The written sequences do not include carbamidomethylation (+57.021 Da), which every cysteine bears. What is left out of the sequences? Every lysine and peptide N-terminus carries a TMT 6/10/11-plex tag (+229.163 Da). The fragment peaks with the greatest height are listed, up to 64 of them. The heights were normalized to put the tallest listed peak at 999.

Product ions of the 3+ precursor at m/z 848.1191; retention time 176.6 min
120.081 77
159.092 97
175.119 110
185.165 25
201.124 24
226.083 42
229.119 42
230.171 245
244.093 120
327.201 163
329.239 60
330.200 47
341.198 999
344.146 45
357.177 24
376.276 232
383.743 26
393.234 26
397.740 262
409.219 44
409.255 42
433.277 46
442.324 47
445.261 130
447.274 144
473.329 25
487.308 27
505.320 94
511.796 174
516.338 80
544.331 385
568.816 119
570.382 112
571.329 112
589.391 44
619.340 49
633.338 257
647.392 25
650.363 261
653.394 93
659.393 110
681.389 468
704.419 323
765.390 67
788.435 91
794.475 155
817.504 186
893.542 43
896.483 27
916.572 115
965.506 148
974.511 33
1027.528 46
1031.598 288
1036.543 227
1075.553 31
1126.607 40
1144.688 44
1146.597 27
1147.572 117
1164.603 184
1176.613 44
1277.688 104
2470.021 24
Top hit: QSVHIVENEIQASIDQIFSR
Confidence: 0.98
Formula: C108[13C]4H181N30[15N]O36
Calculated mass: 2541.3390 Da
Precursor error: -1.4 ppm
Matched intensity: 65%
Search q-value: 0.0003
Protein match: Golgi SNAP receptor complex member 2 (GOSR2, O14653)
Explained peaks: 120.081: imm F; 175.119: y1; 201.124: internal SI; 226.083: internal EN-H2O; 229.119: internal VE; 230.171: cleaved tag; 244.093: internal EN; 341.198: b4 2+; 357.177: internal NEI; 397.740: b5 2+; 409.219: y3; 445.261: b2; 447.274: b6 2+; 511.796: b7 2+; 516.338: a3; 544.331: b3; 568.816: b8 2+; 633.338: b9 2+; 650.363: y5; 653.394: a4; 681.389: b4; 765.390: y6; 794.475: b5; 893.542: b6; 965.506: y8; 1036.543: y9; 1146.597: y10-H2O; 1147.572: y10-NH3; 1164.603: y10; 1277.688: y11

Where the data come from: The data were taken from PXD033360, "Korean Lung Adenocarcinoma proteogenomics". This sample is of Homo sapiens origin. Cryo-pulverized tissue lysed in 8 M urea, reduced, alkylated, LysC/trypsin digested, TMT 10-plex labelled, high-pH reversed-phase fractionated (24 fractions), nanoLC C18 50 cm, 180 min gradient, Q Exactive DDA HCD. Sample details: material: lung tissue; clinical group: never-smoker lung adenocarcinoma without EGFR or ALK alteration; extract: tryptic peptides, high-pH reversed-phase fraction, global proteome; fraction: 14. Digestion was done with trypsin. MS2 spectra: HCD, acquired on Q Exactive.